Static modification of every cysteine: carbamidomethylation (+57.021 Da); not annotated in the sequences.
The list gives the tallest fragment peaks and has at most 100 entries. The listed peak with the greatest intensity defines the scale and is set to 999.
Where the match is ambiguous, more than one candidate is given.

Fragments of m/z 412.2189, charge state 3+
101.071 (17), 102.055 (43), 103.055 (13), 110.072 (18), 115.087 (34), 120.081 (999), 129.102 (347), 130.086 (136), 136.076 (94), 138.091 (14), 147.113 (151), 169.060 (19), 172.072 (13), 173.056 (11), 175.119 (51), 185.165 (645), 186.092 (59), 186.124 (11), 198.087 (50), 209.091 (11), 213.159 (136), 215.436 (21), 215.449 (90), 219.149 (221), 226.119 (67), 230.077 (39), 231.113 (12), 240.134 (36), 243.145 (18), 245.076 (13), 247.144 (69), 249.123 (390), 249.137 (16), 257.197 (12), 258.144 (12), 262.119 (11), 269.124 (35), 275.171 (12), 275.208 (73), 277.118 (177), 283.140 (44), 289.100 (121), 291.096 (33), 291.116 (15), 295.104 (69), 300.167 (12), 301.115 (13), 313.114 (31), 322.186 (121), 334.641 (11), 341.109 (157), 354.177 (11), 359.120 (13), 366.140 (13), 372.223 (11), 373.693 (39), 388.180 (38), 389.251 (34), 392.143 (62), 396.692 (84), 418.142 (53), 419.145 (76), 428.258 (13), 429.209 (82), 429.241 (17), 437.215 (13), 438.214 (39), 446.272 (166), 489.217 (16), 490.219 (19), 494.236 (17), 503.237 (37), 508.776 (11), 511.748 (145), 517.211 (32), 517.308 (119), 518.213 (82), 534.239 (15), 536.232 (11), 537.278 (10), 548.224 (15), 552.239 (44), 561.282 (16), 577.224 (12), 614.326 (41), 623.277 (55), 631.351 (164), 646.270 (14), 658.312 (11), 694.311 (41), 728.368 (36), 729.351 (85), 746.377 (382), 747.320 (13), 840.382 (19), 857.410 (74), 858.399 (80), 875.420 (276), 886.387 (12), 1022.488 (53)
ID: IVFEDNAGNKK, probability 99%
Modified residues: none; Molecular formula: C54H87N15O18; Calculated monoisotopic mass: 1233.6354 Da; Mass error: -0.4 ppm; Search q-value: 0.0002; Neutral mass: 1233.635 Da
Fragment ions:
147.113  y_1
275.208  y_2
389.251  y_3
446.272  y_4
517.308  y_5
631.351  y_6
746.377  y_7
373.693  y_7^2
875.420  y_8
438.214  y_8^2
1022.488  y_9
511.748  y_9^2
561.282  y_10^2
213.159  b_2
129.102  y_1-H2O
130.086  y_1-NH3
257.197  y_2-H2O
372.223  y_3-NH3
428.258  y_4-H2O
429.241  y_4-NH3
614.326  y_6-NH3
728.368  y_7-H2O
729.351  y_7-NH3
857.410  y_8-H2O
858.399  y_8-NH3
429.209  y_8-H2O^2
503.237  y_9-NH3^2
185.165  a_2
172.072  int GN
219.149  int VF-CO
230.077  int DN
243.145  int NK
245.076  int ED
247.144  int VF
249.123  int FE-CO
277.118  int FE
300.167  int GNK
301.115  int DNA
341.109  int EDN-H2O
359.120  int EDN
392.143  int FED
102.055  immonium E
120.081  immonium F

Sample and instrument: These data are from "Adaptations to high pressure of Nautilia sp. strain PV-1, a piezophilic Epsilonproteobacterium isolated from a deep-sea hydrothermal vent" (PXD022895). Organism of origin: Nautilia sp. PV-1. Digested with trypsin. Mass spectrometer used: Q Exactive HF.